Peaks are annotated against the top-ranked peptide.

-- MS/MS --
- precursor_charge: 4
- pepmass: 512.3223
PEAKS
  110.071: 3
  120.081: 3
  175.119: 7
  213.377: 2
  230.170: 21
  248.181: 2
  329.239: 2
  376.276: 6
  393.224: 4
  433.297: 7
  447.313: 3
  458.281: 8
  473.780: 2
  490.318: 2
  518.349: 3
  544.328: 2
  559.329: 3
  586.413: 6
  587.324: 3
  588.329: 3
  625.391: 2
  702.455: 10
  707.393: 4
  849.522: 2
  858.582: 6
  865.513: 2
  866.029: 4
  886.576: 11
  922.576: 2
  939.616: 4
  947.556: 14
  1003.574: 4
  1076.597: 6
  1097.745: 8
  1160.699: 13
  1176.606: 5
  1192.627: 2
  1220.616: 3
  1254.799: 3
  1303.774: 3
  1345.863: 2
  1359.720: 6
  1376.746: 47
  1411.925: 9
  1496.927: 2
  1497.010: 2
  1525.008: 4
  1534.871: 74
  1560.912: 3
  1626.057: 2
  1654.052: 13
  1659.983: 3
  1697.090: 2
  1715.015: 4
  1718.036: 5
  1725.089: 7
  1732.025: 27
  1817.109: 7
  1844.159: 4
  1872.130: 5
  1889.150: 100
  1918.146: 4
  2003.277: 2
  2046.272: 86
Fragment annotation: Imm-F 120.081 | y1 175.119 | intact tag 230.170 | b1 329.239 | y3 393.224 | a4 858.582 | b4 886.576 | y8 1160.699 | b7 1411.925 | a8 1497.010 | b8 1525.008 | a9 1626.057 | b9 1654.052 | a10 1697.090 | y11 1718.036 | b10 1725.089 | parent 2046.272
Best candidate: (tmt)-VK(tmt)AEPAK(tmt)IEAFR
Confidence: highly likely
Molecular formula: C86[13C]12H163N20[15N]3O23
Precursor error: -0.2 ppm
Backbone bonds with an ion: 7 of 11
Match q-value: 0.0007
Organism: Homo sapiens
Order taken from the database: K2-E4, P5-K7

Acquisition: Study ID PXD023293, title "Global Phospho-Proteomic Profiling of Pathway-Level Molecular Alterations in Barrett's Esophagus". The specimen is from Homo sapiens. Sample details: material: esophageal biopsy; multiplexed: Barrett's esophagus, paired adjacent normal and non-Barrett's control biopsies. Protein digestion was performed with trypsin. Spectrometer: Q Exactive HF-X. Processing: isotope clusters collapsed and converted to charge 1; other peaks left as measured.